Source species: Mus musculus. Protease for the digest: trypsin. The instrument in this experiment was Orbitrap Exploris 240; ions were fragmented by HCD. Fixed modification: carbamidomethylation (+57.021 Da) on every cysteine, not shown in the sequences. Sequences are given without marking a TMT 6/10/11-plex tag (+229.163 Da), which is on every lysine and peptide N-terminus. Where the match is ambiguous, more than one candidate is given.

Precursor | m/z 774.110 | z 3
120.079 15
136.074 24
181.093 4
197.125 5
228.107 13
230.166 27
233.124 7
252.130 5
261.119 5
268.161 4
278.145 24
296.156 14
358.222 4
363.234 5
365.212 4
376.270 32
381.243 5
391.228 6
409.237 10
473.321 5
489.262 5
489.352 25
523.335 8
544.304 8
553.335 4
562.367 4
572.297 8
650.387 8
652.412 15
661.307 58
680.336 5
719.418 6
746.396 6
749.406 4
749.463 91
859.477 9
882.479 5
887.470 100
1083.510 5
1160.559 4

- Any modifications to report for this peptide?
  Modifications to report: none.

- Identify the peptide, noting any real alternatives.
  #1 QMGDLLPPTIYIPYLK (0.99)

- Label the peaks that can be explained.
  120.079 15 ?
136.074 24 imm Y
181.093 4 ?
197.125 5 ?
228.107 13 ?
230.166 27 intact tag
233.124 7 internal PY-CO
252.130 5 ?
261.119 5 internal PY
268.161 4 ?
278.145 24 internal PPT-H2O
296.156 14 internal PPT
358.222 4 b1+
363.234 5 ?
365.212 4 ?
376.270 32 y1+
381.243 5 ?
391.228 6 ?
409.237 10 internal LPPT
473.321 5 ?
489.262 5 b2+
489.352 25 y2+
523.335 8 ?
544.304 8 ?
553.335 4 ?
562.367 4 ?
572.297 8 internal PPTIY
650.387 8 ?
652.412 15 y3+
661.307 58 b4+
680.336 5 ?
719.418 6 ?
746.396 6 ?
749.406 4 ?
749.463 91 y4+
859.477 9 a6+
882.479 5 ?
887.470 100 b6+
1083.510 5 ?
1160.559 4 ?

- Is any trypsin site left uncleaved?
  It has none.

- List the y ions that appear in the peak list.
  y1, y2, y3 and y4.

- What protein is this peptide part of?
  MKIAA0225 protein (Nup205, Q6ZQG1), residues 559 to 574.

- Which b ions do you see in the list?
  b1, b2, b4 and b6.